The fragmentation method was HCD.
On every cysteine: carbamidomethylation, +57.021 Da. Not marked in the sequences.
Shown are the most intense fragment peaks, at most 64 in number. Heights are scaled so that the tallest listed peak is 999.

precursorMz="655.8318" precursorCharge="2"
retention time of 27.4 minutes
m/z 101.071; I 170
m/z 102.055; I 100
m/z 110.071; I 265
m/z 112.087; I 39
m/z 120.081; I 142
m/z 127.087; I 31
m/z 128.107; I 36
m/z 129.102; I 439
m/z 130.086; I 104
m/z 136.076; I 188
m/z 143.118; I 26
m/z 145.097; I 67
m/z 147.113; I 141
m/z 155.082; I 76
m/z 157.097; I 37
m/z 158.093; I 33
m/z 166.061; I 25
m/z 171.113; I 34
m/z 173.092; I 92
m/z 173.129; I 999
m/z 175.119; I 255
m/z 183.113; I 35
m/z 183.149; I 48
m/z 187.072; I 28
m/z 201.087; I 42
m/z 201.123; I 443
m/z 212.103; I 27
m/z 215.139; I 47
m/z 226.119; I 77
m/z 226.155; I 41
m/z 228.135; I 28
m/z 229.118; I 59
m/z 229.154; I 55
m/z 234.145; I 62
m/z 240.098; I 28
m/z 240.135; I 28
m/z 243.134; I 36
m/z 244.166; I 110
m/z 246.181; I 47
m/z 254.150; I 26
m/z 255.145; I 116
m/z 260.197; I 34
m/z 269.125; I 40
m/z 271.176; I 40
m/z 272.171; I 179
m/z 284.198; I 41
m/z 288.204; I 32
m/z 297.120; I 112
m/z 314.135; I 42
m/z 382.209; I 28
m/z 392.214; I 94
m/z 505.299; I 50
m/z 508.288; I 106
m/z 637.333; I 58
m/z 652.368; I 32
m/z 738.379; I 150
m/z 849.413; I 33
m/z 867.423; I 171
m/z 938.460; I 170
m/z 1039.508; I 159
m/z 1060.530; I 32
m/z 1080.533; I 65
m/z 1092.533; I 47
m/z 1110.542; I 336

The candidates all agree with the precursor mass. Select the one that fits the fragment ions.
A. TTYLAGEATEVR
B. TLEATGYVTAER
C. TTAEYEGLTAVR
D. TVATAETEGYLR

Pick D, TVATAETEGYLR.

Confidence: 99%
What each peak is: 102.055: immonium E | 112.087: immonium R-17 | 136.076: immonium Y | 143.118: internal VA-28 | 145.097: internal AT-28 | 155.082: internal AT-18 | 158.093: y(1)-17 | 171.113: internal VA | 173.092: internal AT | 173.129: a(2) | 175.119: y(1) | 183.113: b(2)-18 | 187.072: internal EG | 201.087: internal AE | 201.123: b(2) | 244.166: a(3) | 254.150: b(3)-18 | 271.176: y(2)-17 | 288.204: y(2) | 508.288: y(4) | 637.333: y(5) | 738.379: y(6) | 849.413: y(7)-18 | 867.423: y(7) | 938.460: y(8) | 1039.508: y(9) | 1092.533: y(10)-18 | 1110.542: y(10)